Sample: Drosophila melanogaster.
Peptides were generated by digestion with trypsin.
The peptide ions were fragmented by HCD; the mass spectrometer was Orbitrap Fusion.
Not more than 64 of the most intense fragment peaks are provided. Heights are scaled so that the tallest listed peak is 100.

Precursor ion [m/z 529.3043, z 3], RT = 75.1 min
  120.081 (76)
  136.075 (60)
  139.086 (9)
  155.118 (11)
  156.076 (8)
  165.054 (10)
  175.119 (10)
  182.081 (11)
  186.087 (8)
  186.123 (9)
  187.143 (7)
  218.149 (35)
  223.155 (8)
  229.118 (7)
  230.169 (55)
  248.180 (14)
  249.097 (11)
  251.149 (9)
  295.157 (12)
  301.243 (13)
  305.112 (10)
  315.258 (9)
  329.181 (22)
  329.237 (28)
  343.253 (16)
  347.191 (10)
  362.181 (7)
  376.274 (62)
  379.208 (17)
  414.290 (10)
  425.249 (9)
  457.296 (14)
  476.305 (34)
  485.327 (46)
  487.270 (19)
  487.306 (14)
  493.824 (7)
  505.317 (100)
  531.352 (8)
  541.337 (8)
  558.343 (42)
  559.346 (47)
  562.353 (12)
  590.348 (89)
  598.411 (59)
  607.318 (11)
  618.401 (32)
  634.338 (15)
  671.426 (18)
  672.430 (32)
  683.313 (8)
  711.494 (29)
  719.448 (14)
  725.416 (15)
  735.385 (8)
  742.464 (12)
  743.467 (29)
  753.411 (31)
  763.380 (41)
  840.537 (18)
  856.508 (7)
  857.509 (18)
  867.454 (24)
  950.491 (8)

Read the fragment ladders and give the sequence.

The precursor's neutral mass is 1584.891 Da, given m/z 529.3043 and charge 3+.

y ions: C-terminus first, starting mass water plus a proton (19.018):
y1 376.274: +357.256 = K(+229.16)
y2 505.317: +129.043 = E
y3 618.401: +113.084 = L/I
y4 719.448: +101.047 = T
Subtract the last y ion from the whole peptide (MH+): 866.45 = an open gap

Start at 1.007 (a proton) and follow the b series from the N-terminus:
b1 329.237: +328.230 = V with the terminal +229.16
b2 476.305: +147.068 = F
b3 590.348: +114.043 = N
b4 753.411: +163.063 = Y
b5 867.454: +114.043 = N

Answer: the peptide is (tmt)-VFNYNTLEK(tmt), with calculated mass 1584.892 Da. The ladders do not distinguish L from I.

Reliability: 99%
Annotation: 120.081 = imm(F), 136.075 = imm(Y), 230.169 = tag ion, 301.243 = a1, 329.181 = int. NTL, 329.237 = b1, 376.274 = y1, 476.305 = b2, 487.306 = y2-18, 505.317 = y2, 562.353 = a3, 590.348 = b3, 618.401 = y3, 719.448 = y4, 725.416 = a4, 753.411 = b4, 867.454 = b5, 950.491 = b6-18